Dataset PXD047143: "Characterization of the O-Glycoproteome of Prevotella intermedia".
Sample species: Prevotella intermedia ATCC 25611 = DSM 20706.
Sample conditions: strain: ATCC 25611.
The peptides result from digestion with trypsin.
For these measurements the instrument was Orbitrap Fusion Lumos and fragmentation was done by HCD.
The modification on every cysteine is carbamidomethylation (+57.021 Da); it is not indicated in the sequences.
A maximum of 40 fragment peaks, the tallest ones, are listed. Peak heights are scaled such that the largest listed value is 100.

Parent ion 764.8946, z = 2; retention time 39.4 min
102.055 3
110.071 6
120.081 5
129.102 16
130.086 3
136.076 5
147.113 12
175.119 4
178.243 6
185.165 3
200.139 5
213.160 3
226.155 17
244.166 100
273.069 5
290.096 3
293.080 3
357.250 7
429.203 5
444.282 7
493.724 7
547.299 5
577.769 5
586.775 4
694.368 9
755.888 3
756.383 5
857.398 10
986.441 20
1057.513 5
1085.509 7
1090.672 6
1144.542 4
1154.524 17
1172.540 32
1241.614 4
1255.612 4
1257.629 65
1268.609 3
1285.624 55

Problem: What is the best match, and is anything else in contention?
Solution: RYNLFM(+31.99)EVSLPK (prob. 90%)

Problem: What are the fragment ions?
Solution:
147.113  y1 +K
244.166  y2 +P
357.250  y3 +L
444.282  y4 +S
547.299  b4
694.368  b5 +F
857.398  b6 +M(+31.99)
429.203  b6²⁺
986.441  b7 +E
493.724  b7²⁺
1085.509  b8 +V
1172.540  b9 +S
586.775  b9²⁺
1285.624  b10 +L
129.102  y1-H2O
130.086  y1-NH3
226.155  y2-H2O
1154.524  b9-H2O
577.769  b9-H2O²⁺
1268.609  b10-NH3
1057.513  a8
1144.542  a9
1257.629  a10
755.888  parent-H2O²⁺
756.383  parent-NH3²⁺
293.080  internal M(+31.99)E
102.055  immonium E
120.081  immonium F
136.076  immonium Y

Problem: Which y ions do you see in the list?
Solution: y1, y2, y3 and y4.

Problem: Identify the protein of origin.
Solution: Uncharacterized protein (D2S45_08485, A0A3R8HI37), residues 109 to 120.

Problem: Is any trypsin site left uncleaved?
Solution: The chain stayed uncut after R1, which makes 1.